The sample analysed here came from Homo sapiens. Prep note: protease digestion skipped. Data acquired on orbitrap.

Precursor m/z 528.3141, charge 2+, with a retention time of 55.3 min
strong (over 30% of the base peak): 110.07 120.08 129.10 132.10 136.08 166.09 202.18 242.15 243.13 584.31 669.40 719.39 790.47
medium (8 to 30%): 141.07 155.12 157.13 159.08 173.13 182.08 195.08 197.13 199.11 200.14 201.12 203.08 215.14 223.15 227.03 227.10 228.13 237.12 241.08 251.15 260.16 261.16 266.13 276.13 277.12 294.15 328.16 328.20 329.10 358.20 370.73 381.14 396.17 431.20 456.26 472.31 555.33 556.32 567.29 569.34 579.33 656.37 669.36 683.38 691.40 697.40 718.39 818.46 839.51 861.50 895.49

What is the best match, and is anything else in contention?
- NLKNNVLQL (prob. 0.99)

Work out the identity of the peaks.
132.10 [y1] | 200.14 [a2] | 228.13 [b2] | 242.15 [y2-H2O] | 243.13 [y2-NH3] | 260.16 [y2] | 556.32 [a5] | 567.29 [b5-NH3] | 584.31 [b5] | 683.38 [b6]

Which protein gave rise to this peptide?
SNF-related serine/threonine-protein kinase (SNRK, Q9NRH2), residues 725 to 733.

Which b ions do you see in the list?
b2, b5 and b6.